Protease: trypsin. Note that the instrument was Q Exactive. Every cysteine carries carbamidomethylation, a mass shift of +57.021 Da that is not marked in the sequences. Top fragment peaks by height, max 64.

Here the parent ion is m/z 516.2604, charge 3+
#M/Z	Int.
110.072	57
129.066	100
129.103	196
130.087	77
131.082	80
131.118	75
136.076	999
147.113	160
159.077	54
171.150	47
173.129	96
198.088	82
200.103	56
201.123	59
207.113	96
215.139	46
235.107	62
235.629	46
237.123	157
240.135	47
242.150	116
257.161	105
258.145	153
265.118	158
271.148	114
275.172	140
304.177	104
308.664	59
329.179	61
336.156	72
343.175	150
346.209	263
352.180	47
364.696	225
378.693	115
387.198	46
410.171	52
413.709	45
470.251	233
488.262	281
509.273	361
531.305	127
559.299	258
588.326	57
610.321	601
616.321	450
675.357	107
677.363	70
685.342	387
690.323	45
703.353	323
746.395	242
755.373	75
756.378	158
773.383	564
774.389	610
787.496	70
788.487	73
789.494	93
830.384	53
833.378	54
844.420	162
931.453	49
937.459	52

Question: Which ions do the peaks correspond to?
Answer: 147.113 (y1), 275.172 (y2), 346.209 (y3), 509.273 (y4), 610.321 (y5), 773.383 (y6), 387.198 (y6++), 844.420 (y7), 931.453 (y8), 304.177 (b2), 488.262 (b4), 559.299 (b5), 616.321 (b6), 308.664 (b6++), 703.353 (b7), 352.180 (b7++), 774.389 (b8), 937.459 (b9), 129.103 (y1-H2O), 130.087 (y1-NH3), 257.161 (y2-H2O), 258.145 (y2-NH3), 329.179 (y3-NH3), 755.373 (y6-H2O), 413.709 (y7-H2O++), 470.251 (b4-H2O), 235.629 (b4-H2O++), 271.148 (b5-H2O++), 685.342 (b7-H2O), 343.175 (b7-H2O++), 756.378 (b8-H2O), 378.693 (b8-H2O++), 531.305 (a5), 588.326 (a6), 675.357 (a7), 746.395 (a8), 129.066 (int. AG), 131.082 (int. SA-CO), 159.077 (int. SA), 200.103 (int. AQ), 207.113 (int. AY-CO), 235.107 (int. AY), 237.123 (int. YT-CO), 265.118 (int. YT), 336.156 (int. AYT), 136.076 (imm Y)

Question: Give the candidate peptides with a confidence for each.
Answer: RFPSAGSAYTYAQK
Confidence: confident
Lower-ranked matches: n/a

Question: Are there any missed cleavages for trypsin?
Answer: The missed-cleavage count is 1, with no cut after R1.

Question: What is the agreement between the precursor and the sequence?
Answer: Calculated m/z 516.2598 implies an error of +1.1 ppm.

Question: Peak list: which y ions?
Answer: y1, y2, y3, y4, y5, y6, y7 and y8.

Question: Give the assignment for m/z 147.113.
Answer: The peak at m/z 147.113 belongs to y1, i.e. the last residue (K), charge 1+.